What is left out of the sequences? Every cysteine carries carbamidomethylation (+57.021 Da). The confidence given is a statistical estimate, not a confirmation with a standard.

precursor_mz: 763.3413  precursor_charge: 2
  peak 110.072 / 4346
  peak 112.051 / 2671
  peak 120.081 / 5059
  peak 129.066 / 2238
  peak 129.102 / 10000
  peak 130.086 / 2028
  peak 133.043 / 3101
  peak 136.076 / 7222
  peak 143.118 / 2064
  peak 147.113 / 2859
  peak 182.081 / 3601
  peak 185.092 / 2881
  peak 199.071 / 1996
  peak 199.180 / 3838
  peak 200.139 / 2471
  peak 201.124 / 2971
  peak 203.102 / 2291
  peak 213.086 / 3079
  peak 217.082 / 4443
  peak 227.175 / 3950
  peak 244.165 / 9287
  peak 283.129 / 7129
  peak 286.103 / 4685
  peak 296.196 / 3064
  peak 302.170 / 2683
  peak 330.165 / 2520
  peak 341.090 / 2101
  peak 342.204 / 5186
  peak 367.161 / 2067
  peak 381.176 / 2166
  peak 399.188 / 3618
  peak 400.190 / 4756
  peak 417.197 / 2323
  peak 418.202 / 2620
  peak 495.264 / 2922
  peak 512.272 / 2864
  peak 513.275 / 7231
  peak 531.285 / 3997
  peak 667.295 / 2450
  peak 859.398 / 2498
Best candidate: GSESSKPWPDATTY
P(correct): 0.60
Precursor neutral mass: 1524.668 Da
Peak labels: 182.081 y1; 283.129 y2; 667.295 y6; 859.398 b8; 136.076 immonium Y

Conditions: organism=Mus musculus. The protein sample was treated with trypsin for digestion. The instrument used was timsTOF. The software merged each recognised isotope cluster into one peak at charge 1.